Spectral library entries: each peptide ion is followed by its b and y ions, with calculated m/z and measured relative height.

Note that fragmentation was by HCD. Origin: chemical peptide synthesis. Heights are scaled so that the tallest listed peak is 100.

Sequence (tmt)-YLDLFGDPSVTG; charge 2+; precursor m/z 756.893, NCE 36
1237.630 ... 7 (b9)
1150.598 ... 2 (b8)
1053.545 ... 100 (b7)
938.518 ... 16 (b6)
881.497 ... 24 (b5)
734.429 ... 61 (b4)
621.345 ... 54 (b3)
506.318 ... 7 (b2)
460.240 ... 3 (y5)
393.234 ... 9 (b1)
276.155 ... 1 (y3)
177.087 ... 11 (y2)

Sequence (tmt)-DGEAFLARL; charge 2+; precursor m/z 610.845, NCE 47
876.494 ... 11 (y8)
862.451 ... 7 (b6)
749.367 ... 48 (b5)
690.430 ... 7 (y6)
619.393 ... 2 (y5)
602.298 ... 100 (b4)
531.261 ... 81 (b3)
472.324 ... 3 (y4)
402.219 ... 13 (b2)
359.240 ... 12 (y3)
345.197 ... 28 (b1)
288.203 ... 8 (y2)
132.102 ... 3 (y1)

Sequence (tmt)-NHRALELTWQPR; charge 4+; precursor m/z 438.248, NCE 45
950.537 ... 10 (b6)
821.494 ... 2 (b5)
708.410 ... 2 (b4)
687.357 ... 7 (y5)
637.373 ... 5 (b3)
586.310 ... 34 (y4)
532.314 ... 8 (b7²⁺)
481.272 ... 13 (b2)
475.772 ... 75 (b6²⁺)
411.251 ... 26 (b5²⁺)
400.230 ... 29 (y3)
355.212 ... 8 (b7³⁺)
354.709 ... 24 (b4²⁺)
344.213 ... 18 (b1)
319.190 ... 41 (b3²⁺)
272.172 ... 80 (y2)
241.140 ... 4 (b2²⁺)
236.808 ... 2 (b4³⁺)
213.129 ... 6 (b3³⁺)
175.119 ... 100 (y1)
136.589 ... 5 (y2²⁺)

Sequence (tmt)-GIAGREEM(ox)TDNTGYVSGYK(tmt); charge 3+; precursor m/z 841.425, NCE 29
1332.663 ... 8 (y10)
1217.636 ... 37 (y9)
1103.593 ... 11 (y8)
1002.546 ... 27 (y7)
945.524 ... 13 (y6)
942.521 ... 4 (b7)
920.441 ... 10 (b15²⁺)
870.907 ... 11 (b14²⁺)
789.375 ... 15 (b13²⁺)
782.461 ... 43 (y5)
760.864 ... 7 (b12²⁺)
710.340 ... 7 (b11²⁺)
683.393 ... 100 (y4)
653.319 ... 38 (b10²⁺)
596.361 ... 41 (y3)
539.339 ... 16 (y2)
528.334 ... 3 (b4)
471.764 ... 12 (b7²⁺)
471.313 ... 8 (b3)
407.243 ... 7 (b6²⁺)
400.276 ... 11 (b2)
376.276 ... 41 (y1)
342.721 ... 6 (b5²⁺)
287.192 ... 9 (b1)

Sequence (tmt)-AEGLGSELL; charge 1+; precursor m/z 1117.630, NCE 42
986.536 ... 1 (b8)
873.452 ... 11 (b7)
744.409 ... 22 (b6)
657.377 ... 35 (b5)
600.355 ... 27 (b4)
487.271 ... 100 (b3)
430.250 ... 94 (b2)
301.207 ... 82 (b1)
245.186 ... 2 (y2)
132.102 ... 1 (y1)

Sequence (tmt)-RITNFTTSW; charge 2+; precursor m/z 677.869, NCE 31
1150.642 ... 26 (b8)
1063.610 ... 31 (b7)
962.562 ... 28 (b6)
861.514 ... 16 (b5)
714.446 ... 16 (b4)
641.293 ... 2 (y5)
600.403 ... 6 (b3)
575.825 ... 100 (b8²⁺)
532.309 ... 83 (b7²⁺)
499.355 ... 3 (b2)
494.225 ... 3 (y4)
481.785 ... 61 (b6²⁺)
431.261 ... 18 (b5²⁺)
393.177 ... 7 (y3)
386.271 ... 10 (b1)
357.727 ... 10 (b4²⁺)
292.129 ... 77 (y2)
205.097 ... 68 (y1)

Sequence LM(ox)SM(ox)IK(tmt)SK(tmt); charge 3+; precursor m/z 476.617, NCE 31
657.880 ... 10 (y7²⁺)
584.362 ... 100 (y6²⁺)
540.846 ... 14 (y5²⁺)
495.194 ... 2 (b4)
467.328 ... 21 (y4²⁺)
463.308 ... 15 (y2)
410.786 ... 34 (y3²⁺)
376.276 ... 11 (y1)
348.159 ... 4 (b3)
261.127 ... 10 (b2)

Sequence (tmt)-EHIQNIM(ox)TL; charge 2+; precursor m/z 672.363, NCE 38
964.541 ... 5 (b6)
851.457 ... 20 (b5)
737.414 ... 13 (b4)
609.356 ... 26 (b3)
556.292 ... 4 (b7²⁺)
496.272 ... 44 (b2)
493.260 ... 1 (y8²⁺)
482.774 ... 20 (b6²⁺)
426.232 ... 100 (b5²⁺)
380.185 ... 4 (y3)
369.211 ... 40 (b4²⁺)
359.213 ... 10 (b1)
233.150 ... 6 (y2)
132.102 ... 2 (y1)